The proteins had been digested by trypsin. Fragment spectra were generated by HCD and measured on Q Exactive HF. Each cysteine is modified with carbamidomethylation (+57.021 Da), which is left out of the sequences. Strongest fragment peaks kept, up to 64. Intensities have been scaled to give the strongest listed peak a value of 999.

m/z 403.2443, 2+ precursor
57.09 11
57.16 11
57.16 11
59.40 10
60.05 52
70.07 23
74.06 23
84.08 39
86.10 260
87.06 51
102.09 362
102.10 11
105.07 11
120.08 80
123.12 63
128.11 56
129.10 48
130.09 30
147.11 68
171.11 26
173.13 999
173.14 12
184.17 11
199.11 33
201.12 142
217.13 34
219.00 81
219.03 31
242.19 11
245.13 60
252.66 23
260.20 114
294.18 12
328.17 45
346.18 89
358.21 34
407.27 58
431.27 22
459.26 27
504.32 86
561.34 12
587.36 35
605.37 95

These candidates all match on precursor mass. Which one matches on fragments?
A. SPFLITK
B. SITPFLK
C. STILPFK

B, namely SITPFLK.

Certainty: confident, 99%
Interpreted peaks:
147.11: y_1
260.20: y_2
407.27: y_3
504.32: y_4
252.66: y_4^2
605.37: y_5
201.12: b_2
129.10: y_1-H2O
130.09: y_1-NH3
242.19: y_2-H2O
587.36: y_5-H2O
294.18: y_5-H2O^2
60.05: a_1
173.13: a_2
171.11: int(TP-CO)
199.11: int(TP)
217.13: int(PF-CO)
245.13: int(PF)
328.17: int(TPF-H2O)
346.18: int(TPF)
358.21: int(PFL)
459.26: int(ITPF)
70.07: P immonium
74.06: T immonium
84.08: K-NH3 immonium
86.10: L/I immonium
120.08: F immonium